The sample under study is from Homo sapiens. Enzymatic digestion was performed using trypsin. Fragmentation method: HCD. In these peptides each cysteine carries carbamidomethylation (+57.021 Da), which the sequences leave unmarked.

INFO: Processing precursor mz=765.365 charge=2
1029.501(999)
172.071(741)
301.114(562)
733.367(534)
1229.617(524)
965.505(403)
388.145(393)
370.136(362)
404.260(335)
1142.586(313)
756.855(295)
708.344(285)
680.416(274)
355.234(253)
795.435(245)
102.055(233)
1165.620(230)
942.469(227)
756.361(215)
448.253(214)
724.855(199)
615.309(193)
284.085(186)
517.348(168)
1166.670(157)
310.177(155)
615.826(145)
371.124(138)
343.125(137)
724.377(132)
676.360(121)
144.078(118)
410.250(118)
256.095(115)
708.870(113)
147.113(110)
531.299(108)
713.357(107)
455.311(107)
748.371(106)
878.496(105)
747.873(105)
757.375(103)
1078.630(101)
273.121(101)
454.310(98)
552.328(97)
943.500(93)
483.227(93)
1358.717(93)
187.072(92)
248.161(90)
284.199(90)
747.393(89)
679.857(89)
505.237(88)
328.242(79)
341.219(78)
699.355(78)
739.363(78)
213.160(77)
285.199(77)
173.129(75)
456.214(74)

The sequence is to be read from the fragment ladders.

The 2+ precursor at m/z 765.365 corresponds to a neutral mass of 1528.715 Da.

y series, read from the C-terminus, beginning at water plus a proton (19.018):
y1 147.113: +128.095 = K
y2 248.161: +101.048 = T
y3 404.260: +156.099 = R
y4 517.348: +113.088 = L/I
y6 795.435: +278.087 = possibly D + Y, or M + M(+15.99)
y7 942.469: +147.034 = M(+15.99)
y8 1029.501: +87.032 = S
y9 1142.586: +113.085 = L/I
y10 1229.617: +87.031 = S
From the end of the y ladder to the whole peptide (MH+): 300.11 = possibly H + Y, or N + W

b series, N-terminal end first, starting from the mass of a proton (1.007):
b2 172.071: +171.064 = possibly G + N
b3 301.114: +129.043 = E
b4 388.145: +87.031 = S

Putting the steps together: {171.064}ESLSM[Oxidation]{278.087}LRTK. This is not a full sequence. Each L may be isoleucine.

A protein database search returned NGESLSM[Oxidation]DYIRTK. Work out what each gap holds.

171.064: NG, 171.064 by calculation
278.087: DY, 278.090 by calculation
Peptide mass: 1528.719 Da (calculated).

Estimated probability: 99%
Peak identities:
ion	m/z
y8	1029.501
b2	172.071
b3	301.114
parent-CH4SO++	733.367
y10	1229.617
y8-CH4SO	965.505
b4	388.145
b4-H2O	370.136
y3	404.260
y9	1142.586
parent-NH3++	756.855
y12++	708.344
y6	795.435
E immonium	102.055
y10-CH4SO	1165.620
y7	942.469
parent-H2O++	756.361
y10++	615.309
b3-NH3	284.085
y4	517.348
a2	144.078
y1	147.113
a3	273.121
internal GE	187.072
y2	248.161